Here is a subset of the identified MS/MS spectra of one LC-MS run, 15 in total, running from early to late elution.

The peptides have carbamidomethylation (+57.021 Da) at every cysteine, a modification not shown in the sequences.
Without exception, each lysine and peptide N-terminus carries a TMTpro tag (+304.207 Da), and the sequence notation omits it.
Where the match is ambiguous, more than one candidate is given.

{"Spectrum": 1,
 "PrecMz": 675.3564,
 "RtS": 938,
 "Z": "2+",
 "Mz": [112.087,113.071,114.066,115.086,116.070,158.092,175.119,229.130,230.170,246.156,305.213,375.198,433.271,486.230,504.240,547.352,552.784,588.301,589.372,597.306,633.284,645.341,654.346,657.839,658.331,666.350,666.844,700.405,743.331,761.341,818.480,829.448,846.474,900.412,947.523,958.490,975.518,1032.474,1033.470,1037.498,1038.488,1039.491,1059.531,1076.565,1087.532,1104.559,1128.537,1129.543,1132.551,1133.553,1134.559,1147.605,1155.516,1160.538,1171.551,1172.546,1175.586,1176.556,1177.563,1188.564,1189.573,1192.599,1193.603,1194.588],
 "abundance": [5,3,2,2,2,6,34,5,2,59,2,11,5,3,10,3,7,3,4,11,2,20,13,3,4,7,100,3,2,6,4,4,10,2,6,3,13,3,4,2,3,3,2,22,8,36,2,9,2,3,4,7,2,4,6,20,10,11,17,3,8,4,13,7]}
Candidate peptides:
- QRQEEEAR [99%]
PTMs: only the fixed ones; Theoretical neutral mass: 1348.7020 Da; Bonds covered: 7 of 7
Peak assignments: 112.087 = Imm-R-NH3; 158.092 = y_1-NH3; 175.119 = y_1; 229.130 = y_2-NH3; 246.156 = y_2; 305.213 = intact tag; 375.198 = y_3; 433.271 = b_1; 486.230 = y_4-H2O; 504.240 = y_4; 552.784 = b_6++; 588.301 = b_7++; 589.372 = b_2; 633.284 = y_5; 666.350 = parent-H2O++; 666.844 = parent-NH3++; 700.405 = b_3-NH3; 743.331 = y_6-H2O; 761.341 = y_6; 818.480 = a_4; 829.448 = b_4-NH3; 846.474 = b_4; 900.412 = y_7-NH3; 947.523 = a_5; 958.490 = b_5-NH3; 975.518 = b_5; 1076.565 = a_6; 1087.532 = b_6-NH3; 1104.559 = b_6; 1147.605 = a_7; 1175.586 = b_7

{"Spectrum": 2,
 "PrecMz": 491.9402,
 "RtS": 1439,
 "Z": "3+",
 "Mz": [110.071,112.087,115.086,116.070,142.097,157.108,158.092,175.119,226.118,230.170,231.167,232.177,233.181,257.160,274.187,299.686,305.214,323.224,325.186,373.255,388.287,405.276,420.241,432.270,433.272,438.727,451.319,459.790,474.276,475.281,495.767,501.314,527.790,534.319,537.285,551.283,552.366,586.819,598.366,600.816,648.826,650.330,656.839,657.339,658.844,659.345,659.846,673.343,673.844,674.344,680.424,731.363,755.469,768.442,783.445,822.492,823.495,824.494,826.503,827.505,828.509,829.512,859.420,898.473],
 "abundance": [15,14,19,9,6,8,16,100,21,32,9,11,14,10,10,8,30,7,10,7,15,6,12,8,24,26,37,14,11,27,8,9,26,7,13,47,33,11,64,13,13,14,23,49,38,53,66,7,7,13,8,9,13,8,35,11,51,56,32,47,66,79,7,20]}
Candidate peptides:
- DRDGQPQVVR [99%]
PTMs: only the fixed ones; Theoretical neutral mass: 1472.8020 Da; Bonds covered: 8 of 9; Protein match: Tenascin-X (TNXB, P22105); Residues: 3202-3211; Protein's organism: Homo sapiens
Peak assignments: 112.087 = Imm-R-NH3; 157.108 = y_1-H2O; 158.092 = y_1-NH3; 175.119 = y_1; 257.160 = y_2-NH3; 274.187 = y_2; 299.686 = y_5++; 305.214 = intact tag; 325.186 = int(PQV); 373.255 = y_3; 420.241 = b_1; 438.727 = b_5++; 501.314 = y_4; 527.790 = y_9++; 551.283 = b_7++; 598.366 = y_5; 600.816 = b_8++; 674.344 = b_3-NH3; 731.363 = b_4-NH3; 783.445 = y_7; 859.420 = b_5-NH3; 898.473 = y_8

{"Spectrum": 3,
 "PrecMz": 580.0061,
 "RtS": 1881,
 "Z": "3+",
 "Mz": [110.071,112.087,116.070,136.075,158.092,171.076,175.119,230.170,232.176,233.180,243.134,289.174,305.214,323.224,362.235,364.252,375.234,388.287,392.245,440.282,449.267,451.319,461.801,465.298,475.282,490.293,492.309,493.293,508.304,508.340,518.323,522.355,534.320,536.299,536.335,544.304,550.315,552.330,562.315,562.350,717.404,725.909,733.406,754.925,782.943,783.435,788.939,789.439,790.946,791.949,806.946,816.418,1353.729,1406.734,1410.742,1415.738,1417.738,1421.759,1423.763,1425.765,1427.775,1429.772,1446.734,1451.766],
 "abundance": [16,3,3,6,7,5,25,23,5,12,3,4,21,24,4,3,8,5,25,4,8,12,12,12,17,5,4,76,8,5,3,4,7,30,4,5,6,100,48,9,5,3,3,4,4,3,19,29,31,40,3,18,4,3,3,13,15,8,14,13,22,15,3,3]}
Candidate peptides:
- GQKPSQESLR [90%]
PTMs: only the fixed ones; Theoretical neutral mass: 1737.0030 Da; Bonds covered: 6 of 9; Protein match: Synaptopodin (SYNPO, Q8N3V7); Residues: 193-202; Protein's organism: Homo sapiens
Peak assignments: 112.087 = Imm-R-NH3; 158.092 = y_1-NH3; 175.119 = y_1; 305.214 = intact tag; 362.235 = b_1; 375.234 = y_3; 461.801 = b_3++; 490.293 = b_2; 725.909 = b_8++; 816.418 = y_7

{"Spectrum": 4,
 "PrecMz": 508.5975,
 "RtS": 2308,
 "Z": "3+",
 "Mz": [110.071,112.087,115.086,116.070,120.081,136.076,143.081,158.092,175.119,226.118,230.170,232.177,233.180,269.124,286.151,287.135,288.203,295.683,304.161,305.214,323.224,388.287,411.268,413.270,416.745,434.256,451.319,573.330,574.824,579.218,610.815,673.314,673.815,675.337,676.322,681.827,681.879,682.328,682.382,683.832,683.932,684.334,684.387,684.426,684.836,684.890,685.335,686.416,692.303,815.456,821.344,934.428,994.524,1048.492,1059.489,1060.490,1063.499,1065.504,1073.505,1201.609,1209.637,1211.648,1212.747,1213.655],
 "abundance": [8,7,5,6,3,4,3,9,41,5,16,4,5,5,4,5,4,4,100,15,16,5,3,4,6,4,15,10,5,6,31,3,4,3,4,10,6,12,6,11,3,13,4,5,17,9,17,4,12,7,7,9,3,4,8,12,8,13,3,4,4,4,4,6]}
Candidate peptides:
- ERLELCDER [99%]
PTMs: only the fixed ones; Theoretical neutral mass: 1522.7734 Da; Bonds covered: 7 of 8; Protein match: Cytochrome b-c1 complex subunit 6, mitochondrial (UQCRH, P07919); Residues: 48-56; Protein's organism: Homo sapiens
Peak assignments: 112.087 = Imm-R-NH3; 158.092 = y_1-NH3; 175.119 = y_1; 286.151 = y_2-H2O; 287.135 = y_2-NH3; 295.683 = b_2++; 304.161 = y_2; 305.214 = intact tag; 416.745 = b_4++; 434.256 = b_1; 573.330 = b_2-NH3; 579.218 = y_4; 610.815 = b_7++; 675.337 = b_8++; 686.416 = b_3-NH3; 692.303 = y_5; 815.456 = b_4-NH3; 821.344 = y_6; 934.428 = y_7; 1073.505 = y_8-NH3

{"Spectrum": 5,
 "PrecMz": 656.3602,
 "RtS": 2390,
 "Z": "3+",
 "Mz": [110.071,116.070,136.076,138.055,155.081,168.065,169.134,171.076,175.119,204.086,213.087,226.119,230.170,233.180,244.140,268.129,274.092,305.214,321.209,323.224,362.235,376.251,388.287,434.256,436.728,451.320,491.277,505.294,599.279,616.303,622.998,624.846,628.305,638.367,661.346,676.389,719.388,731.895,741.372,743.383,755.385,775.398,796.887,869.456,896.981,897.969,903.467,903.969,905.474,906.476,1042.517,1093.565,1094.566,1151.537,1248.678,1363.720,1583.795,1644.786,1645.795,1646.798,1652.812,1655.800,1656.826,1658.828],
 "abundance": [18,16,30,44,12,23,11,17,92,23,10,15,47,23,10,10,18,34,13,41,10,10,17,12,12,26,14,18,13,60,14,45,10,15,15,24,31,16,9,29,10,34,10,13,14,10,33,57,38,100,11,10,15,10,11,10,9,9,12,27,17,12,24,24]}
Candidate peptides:
- AEVDAEKPGATDR [99%]
PTMs: only the fixed ones; Theoretical neutral mass: 1966.0617 Da; Bonds covered: 6 of 12; Protein match: Rho guanine nucleotide exchange factor 1 (ARHGEF1, Q92888); Residues: 289-301; Protein's organism: Homo sapiens
Peak assignments: 175.119 = y_1; 226.119 = int(PGA); 305.214 = intact tag; 376.251 = b_1; 505.294 = b_2; 599.279 = y_6-NH3; 616.303 = y_6; 624.846 = y_9++; 676.389 = b_7++; 719.388 = b_4; 731.895 = y_11++; 896.981 = b_12++; 1248.678 = y_9; 1363.720 = y_10

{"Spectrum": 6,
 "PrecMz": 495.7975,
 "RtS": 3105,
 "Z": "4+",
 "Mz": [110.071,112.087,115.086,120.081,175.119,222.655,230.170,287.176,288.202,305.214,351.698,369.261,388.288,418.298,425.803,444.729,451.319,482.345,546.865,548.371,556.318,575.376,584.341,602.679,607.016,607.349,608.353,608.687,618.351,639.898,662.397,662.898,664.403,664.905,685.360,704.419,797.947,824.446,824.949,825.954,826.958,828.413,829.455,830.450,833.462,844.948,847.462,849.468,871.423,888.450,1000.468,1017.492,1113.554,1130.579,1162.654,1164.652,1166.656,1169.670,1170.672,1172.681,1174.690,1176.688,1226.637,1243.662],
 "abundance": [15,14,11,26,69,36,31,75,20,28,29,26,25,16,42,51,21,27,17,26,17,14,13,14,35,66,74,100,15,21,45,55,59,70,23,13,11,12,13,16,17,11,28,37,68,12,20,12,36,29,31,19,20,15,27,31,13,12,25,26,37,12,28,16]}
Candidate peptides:
- KLLEGEEERLR [99%]
PTMs: only the fixed ones; Theoretical neutral mass: 1979.1661 Da; Bonds covered: 10 of 10; Protein match: Prelamin-A/C (LMNA, P02545); Residues: 378-388; Protein's organism: Homo sapiens
Peak assignments: 112.087 = Imm-R-NH3; 175.119 = y_1; 222.655 = y_3++; 287.176 = y_4++; 288.202 = y_2; 305.214 = intact tag; 351.698 = y_5++; 369.261 = b_1++; 425.803 = b_2++; 444.729 = y_7++; 482.345 = b_3++; 546.865 = b_4++; 556.318 = y_4-NH3; 575.376 = b_5++; 639.898 = b_6++; 685.360 = y_5-NH3; 704.419 = b_7++; 871.423 = y_7-NH3; 888.450 = y_7; 1000.468 = y_8-NH3; 1017.492 = y_8; 1113.554 = y_9-NH3; 1130.579 = y_9; 1226.637 = y_10-NH3; 1243.662 = y_10

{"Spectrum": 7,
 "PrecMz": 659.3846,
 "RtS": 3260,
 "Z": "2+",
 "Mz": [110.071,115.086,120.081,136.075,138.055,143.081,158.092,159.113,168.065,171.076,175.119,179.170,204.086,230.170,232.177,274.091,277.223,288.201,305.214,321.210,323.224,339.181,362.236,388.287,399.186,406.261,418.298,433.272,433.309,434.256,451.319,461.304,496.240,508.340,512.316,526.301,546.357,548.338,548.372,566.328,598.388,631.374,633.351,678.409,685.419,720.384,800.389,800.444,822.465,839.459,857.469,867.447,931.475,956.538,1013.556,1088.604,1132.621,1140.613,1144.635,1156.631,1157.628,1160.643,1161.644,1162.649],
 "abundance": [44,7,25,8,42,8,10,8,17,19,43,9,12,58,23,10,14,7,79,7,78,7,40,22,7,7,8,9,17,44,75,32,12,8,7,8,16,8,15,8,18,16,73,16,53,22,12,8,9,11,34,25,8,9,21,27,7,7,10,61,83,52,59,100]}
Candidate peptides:
- GVGDSFK [99%]
PTMs: only the fixed ones; Theoretical neutral mass: 1316.7585 Da; Bonds covered: 6 of 6; Protein match: Hypoxia up-regulated protein 1 (HYOU1, Q9Y4L1); Residues: 523-529; Protein's organism: Homo sapiens
Peak assignments: 120.081 = Imm-F; 305.214 = intact tag; 362.236 = b_1; 433.309 = a_2; 451.319 = y_1; 461.304 = b_2; 598.388 = y_2; 633.351 = b_4; 685.419 = y_3; 720.384 = b_5; 800.444 = y_4; 839.459 = y_5-H2O; 857.469 = y_5; 867.447 = b_6; 956.538 = y_6

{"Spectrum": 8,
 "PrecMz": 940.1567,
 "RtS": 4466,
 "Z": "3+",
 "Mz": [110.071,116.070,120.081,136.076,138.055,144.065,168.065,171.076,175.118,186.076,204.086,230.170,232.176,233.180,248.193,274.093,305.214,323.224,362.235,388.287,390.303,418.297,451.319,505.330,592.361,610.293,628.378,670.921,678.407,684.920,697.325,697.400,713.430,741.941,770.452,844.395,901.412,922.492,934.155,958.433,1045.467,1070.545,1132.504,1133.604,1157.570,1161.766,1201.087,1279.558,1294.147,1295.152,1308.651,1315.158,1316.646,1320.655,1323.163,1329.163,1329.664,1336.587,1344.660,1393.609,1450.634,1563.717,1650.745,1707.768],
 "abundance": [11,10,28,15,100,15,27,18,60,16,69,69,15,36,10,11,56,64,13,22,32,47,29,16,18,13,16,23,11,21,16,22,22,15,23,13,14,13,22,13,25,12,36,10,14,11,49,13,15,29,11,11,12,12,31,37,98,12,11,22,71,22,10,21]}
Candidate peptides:
- ISSSKGSLGGGFSSGGFSGGSFSR [99%]
PTMs: only the fixed ones; Theoretical neutral mass: 2817.4543 Da; Bonds covered: 20 of 23; Protein match: Keratin, type I cytoskeletal 10 (KRT10, P13645); Residues: 36-59; Protein's organism: Homo sapiens
Peak assignments: 120.081 = Imm-F; 175.118 = y_1; 305.214 = intact tag; 390.303 = a_1; 418.297 = b_1; 505.330 = b_2; 592.361 = b_3; 610.293 = y_6; 628.378 = b_7++; 684.920 = b_8++; 697.325 = y_7; 713.430 = b_9++; 741.941 = b_10++; 770.452 = b_11++; 844.395 = y_8; 901.412 = y_9; 934.155 = parent-H2O+++; 958.433 = y_10; 1045.467 = y_11; 1070.545 = y_20++; 1132.504 = y_12; 1133.604 = b_19++; 1157.570 = y_22++; 1201.087 = y_23++; 1279.558 = y_13; 1336.587 = y_14; 1393.609 = y_15; 1450.634 = y_16; 1563.717 = y_17; 1650.745 = y_18; 1707.768 = y_19

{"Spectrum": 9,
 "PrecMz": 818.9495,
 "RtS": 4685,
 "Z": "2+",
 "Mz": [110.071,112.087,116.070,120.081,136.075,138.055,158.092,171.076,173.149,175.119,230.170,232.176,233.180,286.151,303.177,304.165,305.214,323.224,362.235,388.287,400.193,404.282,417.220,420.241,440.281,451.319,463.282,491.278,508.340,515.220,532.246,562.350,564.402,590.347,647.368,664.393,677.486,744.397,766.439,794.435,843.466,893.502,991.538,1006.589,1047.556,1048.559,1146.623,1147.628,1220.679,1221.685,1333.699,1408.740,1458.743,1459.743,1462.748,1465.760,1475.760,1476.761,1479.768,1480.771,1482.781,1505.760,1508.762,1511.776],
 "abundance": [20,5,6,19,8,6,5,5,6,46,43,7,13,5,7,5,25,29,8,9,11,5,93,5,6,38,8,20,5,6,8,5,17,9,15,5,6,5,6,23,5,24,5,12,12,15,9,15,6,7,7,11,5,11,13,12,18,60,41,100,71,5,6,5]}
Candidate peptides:
- GEVGFVLVDNQR [99%]
PTMs: only the fixed ones; Theoretical neutral mass: 1635.8905 Da; Bonds covered: 11 of 11; Protein match: IgGFc-binding protein (FCGBP, Q9Y6R7); Residues: 545-556; Protein's organism: Homo sapiens
Peak assignments: 112.087 = Imm-R-NH3; 120.081 = Imm-F; 158.092 = y_1-NH3; 175.119 = y_1; 286.151 = y_2-NH3; 303.177 = y_2; 304.165 = int(VGF); 305.214 = intact tag; 362.235 = b_1; 400.193 = y_3-NH3; 417.220 = y_3; 463.282 = a_2; 491.278 = b_2; 515.220 = y_4-NH3; 532.246 = y_4; 562.350 = a_3; 590.347 = b_3; 647.368 = b_4; 744.397 = y_6; 766.439 = a_5; 794.435 = b_5; 843.466 = y_7; 893.502 = b_6; 1006.589 = b_7; 1047.556 = y_9; 1048.559 = y_9 13C; 1146.623 = y_10; 1220.679 = b_9; 1221.685 = b_9 13C

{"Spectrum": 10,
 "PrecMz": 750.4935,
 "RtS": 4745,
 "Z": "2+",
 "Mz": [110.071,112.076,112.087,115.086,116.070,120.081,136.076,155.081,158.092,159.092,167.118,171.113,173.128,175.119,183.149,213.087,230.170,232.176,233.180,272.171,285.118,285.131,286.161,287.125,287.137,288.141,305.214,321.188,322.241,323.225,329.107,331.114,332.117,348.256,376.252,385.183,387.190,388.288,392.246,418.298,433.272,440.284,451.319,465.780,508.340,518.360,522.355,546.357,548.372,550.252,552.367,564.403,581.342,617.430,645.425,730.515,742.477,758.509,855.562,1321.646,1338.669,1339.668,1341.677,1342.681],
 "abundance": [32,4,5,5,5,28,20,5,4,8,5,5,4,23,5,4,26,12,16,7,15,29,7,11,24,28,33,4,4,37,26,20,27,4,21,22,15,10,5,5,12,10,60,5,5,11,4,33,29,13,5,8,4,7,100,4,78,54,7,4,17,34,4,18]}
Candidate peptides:
- AGLVLPPPK [99%]
PTMs: only the fixed ones; Theoretical neutral mass: 1498.9732 Da; Bonds covered: 8 of 8; Protein match: V-type proton ATPase 116 kDa subunit a 3 (TCIRG1, Q13488); Residues: 75-83; Protein's organism: Homo sapiens
Peak assignments: 305.214 = intact tag; 348.256 = a_1; 376.252 = b_1; 433.272 = b_2; 451.319 = y_1; 518.360 = a_3; 546.357 = b_3; 548.372 = y_2; 617.430 = a_4; 645.425 = b_4; 730.515 = a_5; 742.477 = y_4; 758.509 = b_5; 855.562 = b_6

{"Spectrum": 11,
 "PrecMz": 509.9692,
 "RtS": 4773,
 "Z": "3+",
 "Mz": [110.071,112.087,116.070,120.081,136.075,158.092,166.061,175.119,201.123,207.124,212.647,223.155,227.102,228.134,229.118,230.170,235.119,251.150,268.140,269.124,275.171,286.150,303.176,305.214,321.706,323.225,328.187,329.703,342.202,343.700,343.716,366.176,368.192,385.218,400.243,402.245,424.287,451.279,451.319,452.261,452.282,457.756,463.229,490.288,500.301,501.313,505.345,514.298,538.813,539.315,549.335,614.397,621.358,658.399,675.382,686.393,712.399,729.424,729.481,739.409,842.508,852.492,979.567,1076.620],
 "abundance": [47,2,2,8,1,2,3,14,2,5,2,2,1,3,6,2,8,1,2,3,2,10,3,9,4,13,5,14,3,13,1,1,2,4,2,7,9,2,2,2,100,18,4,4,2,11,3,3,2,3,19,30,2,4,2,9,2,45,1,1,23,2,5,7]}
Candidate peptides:
- FPHIDLVVQR [99%]
PTMs: only the fixed ones; Theoretical neutral mass: 1526.8894 Da; Bonds covered: 9 of 9; Protein match: Protein Niban 1 (NIBAN1, Q9BZQ8); Residues: 429-438; Protein's organism: Homo sapiens
Peak assignments: 110.071 = Imm-H; 112.087 = Imm-R-NH3; 120.081 = Imm-F; 158.092 = y_1-NH3; 175.119 = y_1; 201.123 = int(ID-CO); 207.124 = int(PH-CO); 223.155 = int(HI-CO); 228.134 = int(VQ); 229.118 = int(ID); 235.119 = int(PH); 251.150 = int(HI); 286.150 = y_2-NH3; 303.176 = y_2; 305.214 = intact tag; 328.187 = int(DLV); 342.202 = int(IDL); 343.700 = b_3++; 366.176 = int(HID); 385.218 = y_3-NH3; 400.243 = b_4++; 402.245 = y_3; 424.287 = a_1; 452.282 = b_1; 457.756 = b_5++; 463.229 = int(PHID); 490.288 = y_8++; 501.313 = y_4; 514.298 = b_6++; 538.813 = y_9++; 539.315 = y_9++ 13C; 549.335 = b_2; 614.397 = y_5; 658.399 = a_3; 675.382 = int(PHIDLV); 686.393 = b_3; 712.399 = y_6-NH3; 729.424 = y_6; 842.508 = y_7; 979.567 = y_8; 1076.620 = y_9

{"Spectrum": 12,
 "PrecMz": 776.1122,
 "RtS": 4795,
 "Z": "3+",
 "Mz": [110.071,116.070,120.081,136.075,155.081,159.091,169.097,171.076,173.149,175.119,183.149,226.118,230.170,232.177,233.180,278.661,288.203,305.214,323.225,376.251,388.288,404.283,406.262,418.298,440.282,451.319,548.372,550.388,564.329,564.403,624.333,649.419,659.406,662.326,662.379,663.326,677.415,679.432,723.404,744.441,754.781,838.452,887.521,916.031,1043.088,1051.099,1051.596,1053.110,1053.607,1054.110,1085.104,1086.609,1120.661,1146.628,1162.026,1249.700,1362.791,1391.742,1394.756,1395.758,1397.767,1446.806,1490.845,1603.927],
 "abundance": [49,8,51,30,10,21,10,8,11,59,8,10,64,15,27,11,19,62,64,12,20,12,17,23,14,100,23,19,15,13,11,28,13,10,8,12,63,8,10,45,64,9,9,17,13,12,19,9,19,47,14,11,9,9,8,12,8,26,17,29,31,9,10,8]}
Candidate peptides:
- TM[+15.9949]AVLQIEAEKAELR [90%]
PTMs: oxidation on M2; Theoretical neutral mass: 2325.3223 Da; Bonds covered: 10 of 14; Protein match: NADH dehydrogenase [ubiquinone] 1 beta subcomplex subunit 5, mitochondrial (NDUFB5, O43674); Residues: 136-150; Protein's organism: Homo sapiens
Peak assignments: 175.119 = y_1; 288.203 = y_2; 305.214 = intact tag; 406.262 = b_1; 624.333 = b_3; 659.406 = b_4-CH4SO; 723.404 = b_4; 754.781 = parent-CH4SO+++; 887.521 = y_13++; 1120.661 = y_7; 1249.700 = y_8; 1362.791 = y_9; 1490.845 = y_10; 1603.927 = y_11

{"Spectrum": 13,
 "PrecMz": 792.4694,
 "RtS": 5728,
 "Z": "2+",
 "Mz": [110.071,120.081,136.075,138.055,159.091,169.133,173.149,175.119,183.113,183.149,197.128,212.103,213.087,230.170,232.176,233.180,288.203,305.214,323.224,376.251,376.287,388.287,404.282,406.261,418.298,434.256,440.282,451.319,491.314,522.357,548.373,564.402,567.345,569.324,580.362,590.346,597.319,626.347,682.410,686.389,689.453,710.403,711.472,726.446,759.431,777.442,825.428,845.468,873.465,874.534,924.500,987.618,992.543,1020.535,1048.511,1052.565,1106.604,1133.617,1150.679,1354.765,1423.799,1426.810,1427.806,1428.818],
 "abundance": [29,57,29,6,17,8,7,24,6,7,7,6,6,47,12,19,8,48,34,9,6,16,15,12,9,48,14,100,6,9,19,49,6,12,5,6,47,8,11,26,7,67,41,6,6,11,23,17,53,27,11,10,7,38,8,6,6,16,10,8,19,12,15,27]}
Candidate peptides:
- EYLYFLK [99%]
PTMs: only the fixed ones; Theoretical neutral mass: 1582.9256 Da; Bonds covered: 6 of 6; Protein match: Keratin, type II cytoskeletal 78 (KRT78, Q8N1N4); Residues: 241-247; Protein's organism: Homo sapiens
Peak assignments: 120.081 = Imm-F; 136.075 = Imm-Y; 305.214 = intact tag; 406.261 = a_1; 434.256 = b_1; 451.319 = y_1; 564.402 = y_2; 569.324 = a_2; 597.319 = b_2; 682.410 = a_3; 710.403 = b_3; 711.472 = y_3; 845.468 = a_4; 873.465 = b_4; 874.534 = y_4; 987.618 = y_5; 992.543 = a_5; 1020.535 = b_5; 1133.617 = b_6; 1150.679 = y_6

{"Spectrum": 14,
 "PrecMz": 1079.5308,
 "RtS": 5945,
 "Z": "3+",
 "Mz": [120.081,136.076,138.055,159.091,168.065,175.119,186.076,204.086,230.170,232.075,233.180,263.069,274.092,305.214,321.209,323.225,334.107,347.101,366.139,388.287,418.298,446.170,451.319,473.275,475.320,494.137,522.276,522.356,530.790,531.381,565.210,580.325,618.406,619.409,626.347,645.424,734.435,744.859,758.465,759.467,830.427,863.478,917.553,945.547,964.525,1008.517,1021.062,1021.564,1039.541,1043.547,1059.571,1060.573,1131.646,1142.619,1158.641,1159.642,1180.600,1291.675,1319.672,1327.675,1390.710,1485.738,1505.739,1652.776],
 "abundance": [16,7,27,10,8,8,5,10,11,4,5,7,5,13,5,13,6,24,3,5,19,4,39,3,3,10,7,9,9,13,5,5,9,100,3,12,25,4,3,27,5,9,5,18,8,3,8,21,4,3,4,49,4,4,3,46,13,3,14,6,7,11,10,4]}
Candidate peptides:
- LLNNWDVCADM[+15.9949]VGTFTDTEDPAK [99%]
PTMs: oxidation on M11; Theoretical neutral mass: 3235.5663 Da; Bonds covered: 20 of 22; Protein match: Retinol-binding protein 4 (RBP4, P02753); Residues: 81-103; Protein's organism: Homo sapiens
Peak assignments: 120.081 = Imm-F; 159.091 = Imm-W; 232.075 = int(CA); 263.069 = int(DM[+15.9949]); 305.214 = intact tag; 334.107 = int(ADM[+15.9949]); 347.101 = int(CAD); 418.298 = b_1; 446.170 = int(DVCA); 451.319 = y_1; 494.137 = int(CADM[+15.9949]); 522.356 = y_2; 531.381 = b_2; 619.409 = y_3; 645.424 = b_3; 734.435 = y_4; 759.467 = b_4; 863.478 = y_5; 917.553 = a_5; 945.547 = b_5; 964.525 = y_6; 1043.547 = b_6-NH3; 1060.573 = b_6; 1131.646 = a_7; 1142.619 = b_7-NH3; 1159.642 = b_7; 1180.600 = y_8; 1291.675 = a_8; 1319.672 = b_8; 1327.675 = y_9; 1390.710 = b_9; 1485.738 = y_11; 1505.739 = b_10; 1652.776 = b_11

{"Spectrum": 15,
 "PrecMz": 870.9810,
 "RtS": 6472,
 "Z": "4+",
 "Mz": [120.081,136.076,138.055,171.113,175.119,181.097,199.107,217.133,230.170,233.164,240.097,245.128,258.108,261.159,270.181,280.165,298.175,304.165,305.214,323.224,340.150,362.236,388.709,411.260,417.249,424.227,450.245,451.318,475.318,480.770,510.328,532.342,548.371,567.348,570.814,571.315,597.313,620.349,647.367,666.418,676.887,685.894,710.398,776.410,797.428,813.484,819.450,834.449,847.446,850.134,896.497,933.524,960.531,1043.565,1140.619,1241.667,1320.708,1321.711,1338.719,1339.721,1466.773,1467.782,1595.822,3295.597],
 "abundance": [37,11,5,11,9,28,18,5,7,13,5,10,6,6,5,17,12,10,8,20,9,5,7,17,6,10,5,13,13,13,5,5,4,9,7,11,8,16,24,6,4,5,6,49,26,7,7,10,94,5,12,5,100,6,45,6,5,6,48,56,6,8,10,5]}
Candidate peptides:
- GIGDEALPTVLVGVFIEQPTPFVSLFFQR [99%]
PTMs: only the fixed ones; Theoretical neutral mass: 3479.9029 Da; Bonds covered: 19 of 28; Protein match: Procollagen-lysine,2-oxoglutarate 5-dioxygenase 1 (PLOD1, Q02809); Residues: 279-307; Protein's organism: Homo sapiens
Peak assignments: 120.081 = Imm-F; 171.113 = int(IG); 175.119 = y_1; 181.097 = int(PT-H2O); 199.107 = int(PT); 217.133 = int(PF-CO); 233.164 = int(FI-CO); 240.097 = int(EQ-H2O); 245.128 = int(PF); 258.108 = int(EQ); 261.159 = int(FI); 270.181 = int(LVG); 280.165 = int(PTV-H2O); 298.175 = int(PTV); 304.165 = int(GVF); 305.214 = intact tag; 362.236 = b_1; 411.260 = int(LPTV); 417.249 = int(GVFI); 450.245 = y_3; 475.318 = b_2; 510.328 = int(PTVLV); 532.342 = b_3; 567.348 = int(PTVLVG); 570.814 = y_9++; 597.313 = y_4; 647.367 = b_4; 710.398 = y_5; 776.410 = b_5; 797.428 = y_6; 819.450 = a_6; 847.446 = b_6; 896.497 = y_7; 960.531 = b_7; 1043.565 = y_8; 1140.619 = y_9; 1241.667 = y_10; 1320.708 = y_11-H2O; 1321.711 = y_11-H2O 13C; 1338.719 = y_11; 1339.721 = y_11 13C; 1466.773 = y_12; 1467.782 = y_12 13C; 1595.822 = y_13

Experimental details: Material from Homo sapiens was analysed. Digestion enzyme: trypsin. Mass spectrometer Orbitrap Exploris 480, fragmentation HCD.